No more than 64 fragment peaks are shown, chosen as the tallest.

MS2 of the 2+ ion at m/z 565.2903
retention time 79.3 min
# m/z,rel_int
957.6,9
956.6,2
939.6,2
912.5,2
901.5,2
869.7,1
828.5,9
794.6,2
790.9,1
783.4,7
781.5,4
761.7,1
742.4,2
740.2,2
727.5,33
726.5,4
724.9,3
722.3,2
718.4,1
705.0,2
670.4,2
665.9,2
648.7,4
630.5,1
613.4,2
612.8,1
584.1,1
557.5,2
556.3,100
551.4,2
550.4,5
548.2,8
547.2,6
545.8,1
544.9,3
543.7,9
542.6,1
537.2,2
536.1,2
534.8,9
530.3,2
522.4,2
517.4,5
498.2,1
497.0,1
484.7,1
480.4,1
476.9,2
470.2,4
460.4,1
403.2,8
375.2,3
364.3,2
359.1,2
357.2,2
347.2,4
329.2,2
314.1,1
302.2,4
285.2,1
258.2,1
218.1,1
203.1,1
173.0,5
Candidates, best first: {"(+43.01)-EETPLGLEAK": "90%"}
Calculated monoisotopic mass: 1128.5663 Da
Precursor error: -0.2 ppm
Intensity explained: 61%
Observed mass: 1128.566 Da
Assignments:
347.2	y3 +EAK
517.4	y5 +GL
727.5	y7 +PL
828.5	y8 +T
957.6	y9 +E
173.0	b1 +(+43.01)-E
302.2	b2 +E
403.2	b3 +T
783.4	b7
912.5	b8 +E
375.2	a3
556.3	parent-18^2+

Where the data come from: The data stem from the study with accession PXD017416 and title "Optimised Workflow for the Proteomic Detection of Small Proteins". The analysed material came from Bacillus subtilis subsp. subtilis str. 168. Proteins were subjected to digestion with trypsin. Peptides were fragmented with CID. Fragment tolerance: 0.5 m/z.